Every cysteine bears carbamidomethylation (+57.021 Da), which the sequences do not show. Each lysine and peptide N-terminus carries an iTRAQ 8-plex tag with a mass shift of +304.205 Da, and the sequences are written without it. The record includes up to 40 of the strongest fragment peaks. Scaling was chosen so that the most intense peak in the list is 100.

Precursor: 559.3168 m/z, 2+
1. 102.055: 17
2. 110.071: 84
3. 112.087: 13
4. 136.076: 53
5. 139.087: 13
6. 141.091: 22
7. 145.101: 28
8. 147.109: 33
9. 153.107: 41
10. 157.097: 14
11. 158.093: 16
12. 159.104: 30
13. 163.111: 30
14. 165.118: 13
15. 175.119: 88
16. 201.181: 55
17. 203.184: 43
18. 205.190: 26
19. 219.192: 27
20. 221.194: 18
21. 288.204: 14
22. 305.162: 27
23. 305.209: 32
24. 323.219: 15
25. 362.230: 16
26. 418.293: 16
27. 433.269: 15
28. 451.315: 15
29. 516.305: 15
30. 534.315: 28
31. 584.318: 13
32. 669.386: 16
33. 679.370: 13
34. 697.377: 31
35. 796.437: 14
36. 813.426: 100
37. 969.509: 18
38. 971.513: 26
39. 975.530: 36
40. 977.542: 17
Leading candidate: GATYVFR, confident
Theoretical neutral mass: 1116.6234 Da
Intensity explained: 34%
Cleavages seen: 6 of 6
Order not fixed by the main ion series: none
Explained peaks:
175.119,y1
136.076,immonium Y
305.209,cleaved tag
697.377,b4
534.315,b3
305.162,y2-NH3
362.230,b1
158.093,y1-NH3
669.386,a4
516.305,b3-H2O
433.269,b2
796.437,b5
679.370,b4-H2O
584.318,y4
112.087,immonium R-NH3

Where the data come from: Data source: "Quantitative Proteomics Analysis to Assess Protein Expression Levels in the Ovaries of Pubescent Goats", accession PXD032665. The biological source of the sample is Capra hircus. Protease for the digest: trypsin. MS instrument: Q Exactive HF.